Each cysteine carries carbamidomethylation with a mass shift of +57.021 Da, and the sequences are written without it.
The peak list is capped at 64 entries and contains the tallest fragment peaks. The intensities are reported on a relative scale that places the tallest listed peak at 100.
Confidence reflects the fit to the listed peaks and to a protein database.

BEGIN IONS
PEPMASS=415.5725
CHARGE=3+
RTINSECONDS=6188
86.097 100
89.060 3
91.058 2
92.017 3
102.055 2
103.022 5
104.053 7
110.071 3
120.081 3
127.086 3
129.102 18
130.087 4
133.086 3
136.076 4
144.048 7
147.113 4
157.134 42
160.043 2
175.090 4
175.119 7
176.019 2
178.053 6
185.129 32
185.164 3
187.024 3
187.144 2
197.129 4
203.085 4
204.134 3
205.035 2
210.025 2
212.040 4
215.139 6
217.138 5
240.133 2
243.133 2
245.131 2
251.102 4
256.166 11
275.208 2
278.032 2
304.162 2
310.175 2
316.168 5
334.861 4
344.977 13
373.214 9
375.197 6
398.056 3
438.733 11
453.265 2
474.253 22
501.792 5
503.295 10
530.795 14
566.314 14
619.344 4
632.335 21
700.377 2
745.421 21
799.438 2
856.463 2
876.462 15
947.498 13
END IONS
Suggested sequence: IALAMIEKAER - 0.99
Modifications: none
Elemental formula: C54H97N15O16S
Explained intensity: 73%
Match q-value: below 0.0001
Protein's organism: Staphylococcus aureus
Neutral mass: 1243.696 Da
Annotation: 175.119: y1 +R; 304.162: y2 +E; 375.197: y3 +A; 503.295: y4 +K; 632.335: y5 +E; 745.421: y6 +I; 373.214: y6(2+); 876.462: y7 +M; 438.733: y7(2+); 947.498: y8 +A; 474.253: y8(2+); 530.795: y9(2+) +L; 566.314: y10(2+) +A; 185.129: b2 +IA; 157.134: a2; 175.090: int(AM-CO); 203.085: int(AM); 215.139: int(IE-CO); 217.138: int(MI-CO); 243.133: int(IE); 245.131: int(MI); 256.166: int(ALA); 316.168: int(LAM); 86.097: imm L/I; 102.055: imm E; 104.053: imm M

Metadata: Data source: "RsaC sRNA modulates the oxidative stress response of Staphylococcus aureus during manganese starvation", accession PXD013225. Material from Staphylococcus aureus was analysed. Sample details: material: cytoplasmic proteins; method: label-free nanoLC-MS/MS. Cleavage enzyme: trypsin.